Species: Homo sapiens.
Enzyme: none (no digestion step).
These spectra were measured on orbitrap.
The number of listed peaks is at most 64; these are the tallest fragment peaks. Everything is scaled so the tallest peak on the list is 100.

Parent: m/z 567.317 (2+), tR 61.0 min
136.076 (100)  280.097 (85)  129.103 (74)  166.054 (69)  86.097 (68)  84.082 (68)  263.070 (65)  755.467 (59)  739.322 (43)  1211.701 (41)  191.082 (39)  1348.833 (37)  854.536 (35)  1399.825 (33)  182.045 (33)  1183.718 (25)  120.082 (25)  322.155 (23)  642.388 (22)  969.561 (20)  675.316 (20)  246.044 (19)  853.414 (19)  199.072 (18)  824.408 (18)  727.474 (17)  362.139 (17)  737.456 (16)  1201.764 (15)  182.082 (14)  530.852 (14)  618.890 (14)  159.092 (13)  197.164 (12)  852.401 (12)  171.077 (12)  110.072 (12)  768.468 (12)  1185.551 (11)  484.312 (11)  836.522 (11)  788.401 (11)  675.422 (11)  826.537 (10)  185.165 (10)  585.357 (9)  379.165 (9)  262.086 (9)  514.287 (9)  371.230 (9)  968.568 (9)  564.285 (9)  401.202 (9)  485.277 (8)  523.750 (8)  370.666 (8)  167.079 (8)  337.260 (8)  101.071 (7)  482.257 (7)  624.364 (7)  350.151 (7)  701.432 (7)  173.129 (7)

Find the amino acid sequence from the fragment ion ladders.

Precursor m/z 567.317 at 2+ works out to 1132.619 Da neutral mass.

The y ions, taken from the C-terminus, build up from water plus a proton (19.018):
y1 166.054: +147.036 = M(+15.99)
y2 280.097: +114.043 = N
y3 379.165: +99.068 = V
Last y -> MH+ (whole peptide): 754.46 = an unassigned stretch

From a start of one proton (1.007), the b ions read from the N-terminal end:
b? 484.312: +483.305 = an unassigned stretch
b? 585.357: +101.045 = T
b? 642.388: +57.031 = G
b? 755.467: +113.079 = L/I
b? 854.536: +99.069 = V
b? 968.568: +114.032 = N
Delta mass, final b ion to full peptide (MH+ minus water): 147.05 = M(+15.99)

Reading, N- to C-terminus: <gap 483.305>TGLVNM(ox) (unresolved stretches are given as masses). Read L as L or I.

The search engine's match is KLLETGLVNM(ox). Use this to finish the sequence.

483.305 Da is KLLE, whose residues add up to 483.306.
Total: 1132.616 Da calculated, 1132.619 Da from the precursor.

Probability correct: 0.99
Ions assigned:
166.054,y1
280.097,y2
379.165,y3
484.312,b4
585.357,b5
642.388,b6
755.467,b7
854.536,b8
968.568,b9
262.086,y2-H2O
263.070,y2-NH3
362.139,y3-NH3
337.260,b3-H2O
624.364,b6-H2O
737.456,b7-H2O
836.522,b8-H2O
727.474,a7
826.537,a8
371.230,int. TGLV
401.202,int. LETG
84.082,K-NH3 immonium
86.097,L/I immonium